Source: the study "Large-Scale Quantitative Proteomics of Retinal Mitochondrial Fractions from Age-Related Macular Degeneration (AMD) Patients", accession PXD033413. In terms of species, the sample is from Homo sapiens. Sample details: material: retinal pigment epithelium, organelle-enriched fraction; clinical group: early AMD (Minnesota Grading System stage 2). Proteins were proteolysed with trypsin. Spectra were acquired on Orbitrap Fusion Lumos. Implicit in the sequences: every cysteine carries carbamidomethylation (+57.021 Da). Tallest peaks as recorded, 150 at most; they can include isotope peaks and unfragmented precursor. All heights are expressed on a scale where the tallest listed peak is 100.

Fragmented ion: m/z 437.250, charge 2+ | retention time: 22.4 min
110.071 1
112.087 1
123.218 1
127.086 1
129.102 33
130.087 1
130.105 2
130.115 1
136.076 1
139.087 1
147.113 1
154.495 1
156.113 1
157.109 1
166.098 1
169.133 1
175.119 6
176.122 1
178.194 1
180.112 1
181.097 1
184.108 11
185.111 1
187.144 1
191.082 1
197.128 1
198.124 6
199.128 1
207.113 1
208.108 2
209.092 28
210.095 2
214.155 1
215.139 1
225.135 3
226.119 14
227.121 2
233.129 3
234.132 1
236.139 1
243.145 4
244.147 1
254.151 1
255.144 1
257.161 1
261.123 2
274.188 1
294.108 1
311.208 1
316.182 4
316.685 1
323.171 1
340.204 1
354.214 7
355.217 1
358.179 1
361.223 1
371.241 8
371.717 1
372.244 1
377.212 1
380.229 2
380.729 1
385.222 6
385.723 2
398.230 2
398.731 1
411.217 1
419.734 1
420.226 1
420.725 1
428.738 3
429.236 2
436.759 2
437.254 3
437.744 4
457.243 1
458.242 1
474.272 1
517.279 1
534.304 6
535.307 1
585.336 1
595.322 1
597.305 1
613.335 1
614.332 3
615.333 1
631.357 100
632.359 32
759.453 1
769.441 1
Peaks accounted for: y(1) 175.12, y(2) 274.19, y(3) 371.24, y(4) 534.30, y(5) 631.36, y(5)²⁺ 316.18, y(6) 759.45, y(6)²⁺ 380.23, b(2) 243.15, y(1)-H2O 157.11, y(2)-NH3 257.16, y(3)-NH3 354.21, y(4)-NH3 517.28, y(5)-NH3 614.33, y(6)-NH3²⁺ 371.72, b(2)-H2O 225.14, b(2)-NH3 226.12, b(3)-NH3 323.17, parent-NH3²⁺ 428.74, parent²⁺ 437.25, PV-CO internal 169.13, PV internal 197.13, PY-CO internal 233.13, PY internal 261.12, PYP internal 358.18, PYPV internal 457.24, immonium R-NH3 112.09, immonium Y 136.08, y(1) iso1 176.12, b(2)-NH3 iso1 227.12, PY-CO internal iso1 234.13, b(2) iso1 244.15, y(5)²⁺ iso1 316.69, y(3)-NH3 iso1 355.22, y(3) iso1 372.24, y(6)²⁺ iso1 380.73, parent-NH3²⁺ iso1 429.24, y(4) iso1 535.31, y(5)-NH3 iso1 615.33, y(5) iso1 632.36
Sequences that fit:
1. NKPYPVR (prob. 0.99)
Modified residues: none
Chemical formula: C40H64N12O10
Calculated monoisotopic mass: 872.4868 Da
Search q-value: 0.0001
From protein: Protein ERGIC-53 (LMAN1, P49257)
Precursor neutral mass: 872.485 Da
Residues whose order the peaks leave open: none